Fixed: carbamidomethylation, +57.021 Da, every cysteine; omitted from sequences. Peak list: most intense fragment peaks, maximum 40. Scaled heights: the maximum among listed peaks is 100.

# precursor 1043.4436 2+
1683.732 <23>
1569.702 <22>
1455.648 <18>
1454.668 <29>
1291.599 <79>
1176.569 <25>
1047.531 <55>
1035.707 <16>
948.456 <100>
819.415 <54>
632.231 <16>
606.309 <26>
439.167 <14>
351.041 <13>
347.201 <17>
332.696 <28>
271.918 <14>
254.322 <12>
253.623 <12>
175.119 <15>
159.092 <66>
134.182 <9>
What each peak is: y1 175.119; y3 347.201; y5 606.309; y7 819.415; y8 948.456; y9 1047.531; y10 1176.569; y11 1291.599; y12 1454.668; y13 1569.702; y14 1683.732; b5 632.231; imm. W 159.092
First choice: DTWNDYDEVENVMQTAR [very strong, 99%]
Mass error: -0.9 ppm
Matched intensity: 80%
Backbone bonds with an ion: 11 of 16
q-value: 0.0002
Measured neutral mass: 2084.873 Da

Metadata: The study covers Spodoptera frugiperda and Trichoplusia ni. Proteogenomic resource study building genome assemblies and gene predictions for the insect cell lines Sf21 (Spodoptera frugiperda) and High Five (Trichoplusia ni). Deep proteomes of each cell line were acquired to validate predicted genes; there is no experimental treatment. Sample details: strain: High Five; material: cells; extract: tryptic peptides, high pH reversed-phase prefractionated; method: MaxQuant Andromeda peak list, HCD FTMS. Digest: trypsin. The peak lists were processed by MaxQuant, which moves fragments of known charge to their 1+ m/z.